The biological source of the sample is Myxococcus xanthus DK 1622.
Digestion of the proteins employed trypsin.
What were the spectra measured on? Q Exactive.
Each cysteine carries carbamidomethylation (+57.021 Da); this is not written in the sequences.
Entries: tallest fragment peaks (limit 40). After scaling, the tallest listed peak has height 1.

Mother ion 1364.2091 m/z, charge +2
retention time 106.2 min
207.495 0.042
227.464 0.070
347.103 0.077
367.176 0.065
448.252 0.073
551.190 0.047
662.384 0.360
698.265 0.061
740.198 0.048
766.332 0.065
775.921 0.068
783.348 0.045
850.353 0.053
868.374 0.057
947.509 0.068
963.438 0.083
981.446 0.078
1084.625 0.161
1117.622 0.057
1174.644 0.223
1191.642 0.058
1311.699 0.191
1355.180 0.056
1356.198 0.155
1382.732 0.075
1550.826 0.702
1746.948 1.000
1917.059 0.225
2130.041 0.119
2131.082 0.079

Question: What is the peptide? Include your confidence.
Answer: CGEFGFLGLPVPAAHGGLGLDTLTTAR (high, 90%)

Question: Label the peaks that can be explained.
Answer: 1746.95 [y18]; 1550.83 [y16]; 662.38 [y6]; 1917.06 [y20]; 1174.64 [y12]; 1311.70 [y13]; 963.44 [b9-18]; 981.45 [b9]; 347.10 [b3]; 1382.73 [y14]; 448.25 [y4]; 947.51 [y9]; 775.92 [y16(2+)]; 698.27 [b6]; 868.37 [b8]; 1117.62 [y11]; 1355.18 [precursor-18(2+)]; 850.35 [b8-18]; 551.19 [b5]

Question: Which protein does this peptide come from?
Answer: Acyl-CoA dehydrogenase (MXAN_4304, Q1D4E4), residues 43 to 69.

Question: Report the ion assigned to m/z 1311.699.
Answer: The peak at m/z 1311.699 is the ion y13, which here means the last 13 residues (HGGLGLDTLTTAR), charge 1+.

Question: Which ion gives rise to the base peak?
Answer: m/z: 1746.948 | Ion: y18 | Description: the last 18 residues (PVPAAHGGLGLDTLTTAR), charge 1+

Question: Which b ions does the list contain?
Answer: b3, b5, b6, b8 and b9.